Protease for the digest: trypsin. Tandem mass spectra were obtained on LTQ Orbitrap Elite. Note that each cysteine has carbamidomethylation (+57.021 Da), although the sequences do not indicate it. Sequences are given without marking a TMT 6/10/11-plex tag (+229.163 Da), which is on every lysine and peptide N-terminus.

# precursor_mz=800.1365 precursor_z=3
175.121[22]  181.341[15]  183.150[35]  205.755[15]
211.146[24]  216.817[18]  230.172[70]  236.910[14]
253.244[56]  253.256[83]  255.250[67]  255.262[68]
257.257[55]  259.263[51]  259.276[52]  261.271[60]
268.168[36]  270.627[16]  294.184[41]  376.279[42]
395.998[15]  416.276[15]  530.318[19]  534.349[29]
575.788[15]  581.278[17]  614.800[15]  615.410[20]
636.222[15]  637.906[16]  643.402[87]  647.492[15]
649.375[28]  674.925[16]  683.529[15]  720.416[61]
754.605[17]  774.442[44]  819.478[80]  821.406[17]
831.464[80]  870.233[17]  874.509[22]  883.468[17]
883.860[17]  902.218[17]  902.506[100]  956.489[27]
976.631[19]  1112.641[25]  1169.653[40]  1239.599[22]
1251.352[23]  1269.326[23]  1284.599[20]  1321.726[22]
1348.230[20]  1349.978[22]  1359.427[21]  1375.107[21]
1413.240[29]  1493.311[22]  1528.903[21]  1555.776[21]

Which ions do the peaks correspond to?
376.28 = y1 +K; 534.35 = y3 +SA; 649.38 = y4 +D; 720.42 = y5 +A; 819.48 = y6 +V; 416.28 = b2 +VS; 530.32 = b3 +N; 643.40 = b4 +L; 774.44 = b5 +M; 831.46 = b6 +G; 902.51 = b7 +A; 1112.64 = b9 +PL; 1169.65 = b10 +G; 615.41 = a4; 874.51 = a7; 268.17 = internal-PLG; 230.17 = intact tag

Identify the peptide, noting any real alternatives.
1. VSNLMGAPLGPLTVVADSAK (near certain)